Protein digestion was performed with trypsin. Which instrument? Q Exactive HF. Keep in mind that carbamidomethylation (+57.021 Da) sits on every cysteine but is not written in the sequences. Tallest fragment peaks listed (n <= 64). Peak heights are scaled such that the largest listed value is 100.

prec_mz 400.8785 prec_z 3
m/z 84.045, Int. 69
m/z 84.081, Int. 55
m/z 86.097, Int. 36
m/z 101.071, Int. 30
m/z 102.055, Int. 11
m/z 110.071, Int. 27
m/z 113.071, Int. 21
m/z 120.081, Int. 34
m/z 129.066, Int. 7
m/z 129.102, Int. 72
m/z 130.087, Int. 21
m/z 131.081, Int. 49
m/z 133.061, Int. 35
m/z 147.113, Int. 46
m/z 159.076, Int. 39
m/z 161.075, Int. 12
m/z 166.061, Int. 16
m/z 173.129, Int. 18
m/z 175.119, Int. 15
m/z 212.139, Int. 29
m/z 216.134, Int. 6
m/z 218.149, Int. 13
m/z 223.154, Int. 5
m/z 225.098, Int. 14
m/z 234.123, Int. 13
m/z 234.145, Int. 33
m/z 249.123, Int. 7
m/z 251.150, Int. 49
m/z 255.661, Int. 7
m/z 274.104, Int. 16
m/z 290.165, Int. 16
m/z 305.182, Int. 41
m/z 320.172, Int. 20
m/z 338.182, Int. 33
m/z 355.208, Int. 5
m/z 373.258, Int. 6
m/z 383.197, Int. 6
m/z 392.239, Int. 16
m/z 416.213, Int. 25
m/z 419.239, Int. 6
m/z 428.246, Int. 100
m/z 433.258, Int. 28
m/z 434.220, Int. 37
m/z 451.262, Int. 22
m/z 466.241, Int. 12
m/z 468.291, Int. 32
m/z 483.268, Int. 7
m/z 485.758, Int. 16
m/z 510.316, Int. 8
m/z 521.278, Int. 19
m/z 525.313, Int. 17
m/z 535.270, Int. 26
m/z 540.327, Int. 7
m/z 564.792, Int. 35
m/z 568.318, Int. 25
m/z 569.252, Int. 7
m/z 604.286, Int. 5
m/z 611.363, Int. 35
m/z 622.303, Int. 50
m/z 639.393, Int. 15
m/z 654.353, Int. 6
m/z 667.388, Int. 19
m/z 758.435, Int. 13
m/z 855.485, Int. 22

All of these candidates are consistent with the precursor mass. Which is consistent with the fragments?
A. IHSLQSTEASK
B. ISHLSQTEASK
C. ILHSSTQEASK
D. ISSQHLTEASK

Answer: A (IHSLQSTEASK). Matched b and y ions stand at 10 for A, 7 for B, 6 for C and 6 for D.

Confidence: firm
Identified fragments: 84.045 is immonium E-H2O; 84.081 is immonium K-NH3; 86.097 is immonium L/I; 101.071 is immonium Q; 102.055 is immonium E; 110.071 is immonium H; 129.102 is y1-H2O; 130.087 is y1-NH3; 147.113 is y1; 216.134 is y2-H2O; 223.154 is a2; 234.145 is y2; 251.150 is b2; 290.165 is b5^2; 305.182 is y3; 320.172 is b3-H2O; 338.182 is b3; 416.213 is y4-H2O; 433.258 is b4-H2O; 434.220 is y4; 451.262 is b4; 466.241 is internal HSLQ; 535.270 is y5; 604.286 is y6-H2O; 622.303 is y6
Probably mixed in: ASADPFKQHAK, 3+, precursor 400.54. Ions: 159.076 is b2; 218.149 is y2; 355.208 is y3; 483.268 is y4; 611.363 is y5; 758.435 is y6; 855.485 is y7